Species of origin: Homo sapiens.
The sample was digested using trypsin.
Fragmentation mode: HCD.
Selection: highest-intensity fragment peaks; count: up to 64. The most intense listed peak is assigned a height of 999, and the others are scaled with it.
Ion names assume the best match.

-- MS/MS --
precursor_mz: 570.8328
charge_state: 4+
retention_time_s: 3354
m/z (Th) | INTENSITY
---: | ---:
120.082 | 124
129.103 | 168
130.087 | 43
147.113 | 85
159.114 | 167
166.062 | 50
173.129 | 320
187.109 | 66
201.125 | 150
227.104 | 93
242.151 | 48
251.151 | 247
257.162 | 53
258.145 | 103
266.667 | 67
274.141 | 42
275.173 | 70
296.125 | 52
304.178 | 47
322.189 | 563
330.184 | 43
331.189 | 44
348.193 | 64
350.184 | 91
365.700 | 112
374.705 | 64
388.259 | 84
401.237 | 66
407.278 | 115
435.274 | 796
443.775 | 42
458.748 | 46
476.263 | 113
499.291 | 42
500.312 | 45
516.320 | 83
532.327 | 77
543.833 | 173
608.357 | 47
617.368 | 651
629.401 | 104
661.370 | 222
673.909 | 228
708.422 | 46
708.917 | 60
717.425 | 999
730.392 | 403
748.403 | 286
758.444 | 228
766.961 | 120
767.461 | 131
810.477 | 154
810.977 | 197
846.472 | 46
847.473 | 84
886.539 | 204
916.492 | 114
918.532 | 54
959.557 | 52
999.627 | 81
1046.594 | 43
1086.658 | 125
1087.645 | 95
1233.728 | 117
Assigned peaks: 147.113 y1 +K, 275.173 y2 +Q, 388.259 y3 +L, 516.320 y4 +Q, 629.401 y5 +I, 758.444 y6 +E, 886.539 y7 +K, 443.775 y7++, 999.627 y8 +L, 500.312 y8++, 1086.658 y9 +S, 543.833 y9++, 1233.728 y10 +F, 617.368 y10++, 673.909 y11++ +I, 717.425 y12++ +S, 766.961 y13++ +V, 810.477 y14++ +S, 251.151 b2 +IH, 322.189 b3 +A, 435.274 b4 +L, 532.327 b5 +P, 266.667 b5++, 661.370 b6 +E, 331.189 b6++, 748.403 b7 +S, 374.705 b7++, 847.473 b8 +V, 129.103 y1-H2O, 130.087 y1-NH3, 257.162 y2-H2O, 258.145 y2-NH3, 499.291 y4-NH3, 608.357 y10-H2O++, 708.422 y12-H2O++, 708.917 y12-NH3++, 304.178 b3-H2O, 730.392 b7-H2O, 365.700 b7-H2O++, 916.492 b9-H2O, 458.748 b9-H2O++, 407.278 a4, 159.114 int. SV-CO, 173.129 int. SI-CO, 187.109 int. SV, 201.125 int. SI, 227.104 int. PE, 242.151 int. IQ, 274.141 int. SVS, 330.184 int. SIF-H2O, 348.193 int. SIF, 120.082 imm. F, 767.461 y13++ isotope, 810.977 y14++ isotope
Assignment: IHALPESVSIFSLKEIQLQK
Certainty: 99%
Could also be: -
Formula: C105H174N26O30 | Monoisotopic mass: 2279.2889 Da | Precursor error: +5.8 ppm | Intensity explained: 93% | Bonds covered: 18 of 19 | Protein's organism: Homo sapiens | Observed mass: 2279.302 Da